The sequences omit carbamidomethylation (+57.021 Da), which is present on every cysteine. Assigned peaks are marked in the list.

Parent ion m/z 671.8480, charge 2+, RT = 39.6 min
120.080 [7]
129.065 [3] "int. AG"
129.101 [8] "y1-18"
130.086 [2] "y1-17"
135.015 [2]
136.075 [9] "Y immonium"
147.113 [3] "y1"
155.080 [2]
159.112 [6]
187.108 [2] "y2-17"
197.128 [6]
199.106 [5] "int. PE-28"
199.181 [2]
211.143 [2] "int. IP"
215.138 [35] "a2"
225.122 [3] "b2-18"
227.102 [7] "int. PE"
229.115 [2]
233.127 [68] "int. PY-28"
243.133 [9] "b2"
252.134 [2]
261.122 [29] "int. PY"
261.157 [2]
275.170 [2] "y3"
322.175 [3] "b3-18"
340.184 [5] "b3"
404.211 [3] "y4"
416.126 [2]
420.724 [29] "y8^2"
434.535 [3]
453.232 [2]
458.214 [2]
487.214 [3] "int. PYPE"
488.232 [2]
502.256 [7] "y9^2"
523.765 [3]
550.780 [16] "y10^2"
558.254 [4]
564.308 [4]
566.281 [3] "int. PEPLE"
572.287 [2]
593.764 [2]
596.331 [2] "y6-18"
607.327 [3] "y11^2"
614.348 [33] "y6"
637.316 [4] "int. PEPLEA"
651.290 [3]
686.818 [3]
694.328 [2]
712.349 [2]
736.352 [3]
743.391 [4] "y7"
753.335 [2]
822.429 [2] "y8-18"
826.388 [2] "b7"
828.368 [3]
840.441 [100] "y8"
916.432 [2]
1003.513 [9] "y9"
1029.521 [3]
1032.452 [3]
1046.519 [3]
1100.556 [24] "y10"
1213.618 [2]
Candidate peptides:
- EIPYPEPLEAGK - 99%
Error: -0.1 ppm; Bonds covered: 10 of 11; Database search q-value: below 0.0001; Source protein: Protein let-418 (let-418, G5EBZ4); Protein positions: 381-392; Residues the ladder does not order: A10-G11

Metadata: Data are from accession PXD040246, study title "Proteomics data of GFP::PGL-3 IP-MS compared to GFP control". Source organism: Caenorhabditis elegans. Protein digestion was performed with trypsin. How were the spectra acquired? On Orbitrap Exploris 480, using HCD.